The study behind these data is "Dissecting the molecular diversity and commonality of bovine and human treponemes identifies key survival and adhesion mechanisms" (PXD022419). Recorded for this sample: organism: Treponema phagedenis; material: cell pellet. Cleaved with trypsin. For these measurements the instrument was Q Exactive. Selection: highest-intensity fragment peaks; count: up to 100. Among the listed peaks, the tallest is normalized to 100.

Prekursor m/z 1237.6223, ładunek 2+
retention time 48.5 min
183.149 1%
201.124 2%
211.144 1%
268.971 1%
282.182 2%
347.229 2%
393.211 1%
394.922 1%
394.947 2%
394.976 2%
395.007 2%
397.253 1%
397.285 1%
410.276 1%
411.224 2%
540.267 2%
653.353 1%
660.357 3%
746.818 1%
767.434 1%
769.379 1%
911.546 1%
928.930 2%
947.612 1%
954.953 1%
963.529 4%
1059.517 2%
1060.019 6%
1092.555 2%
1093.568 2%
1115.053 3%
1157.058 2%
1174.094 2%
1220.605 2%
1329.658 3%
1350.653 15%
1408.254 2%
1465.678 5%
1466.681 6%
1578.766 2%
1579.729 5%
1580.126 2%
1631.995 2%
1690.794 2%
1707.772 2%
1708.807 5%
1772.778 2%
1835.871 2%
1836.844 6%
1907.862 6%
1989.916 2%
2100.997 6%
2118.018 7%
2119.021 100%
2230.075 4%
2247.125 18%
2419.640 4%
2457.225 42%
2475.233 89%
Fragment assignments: 201.124 a2; 347.229 y3; 660.357 y6; 767.434 b7; 963.529 y8; 1059.517 y18^2; 1092.555 y9; 1093.568 y9+i; 1350.653 y11; 1465.678 y12; 1466.681 y12+i; 1578.766 y13; 1690.794 y14-17; 1836.844 y15; 1907.862 y16; 2100.997 y18-17; 2118.018 y18
Sequence: EVKPLAEEIDEEERFPSETVK
Confidence in the match: confident
Modified residues: none
Calculated monoisotopic mass: 2473.2224 Da
Precursor error: +3.1 ppm
Explained intensity: 18%
Bonds covered: 11 of 20
Protein: Cyclohex-1-ene-1-carbonyl-CoA dehydrogenase (bcd, A0A0B7GY05)
Measured neutral mass: 2473.230 Da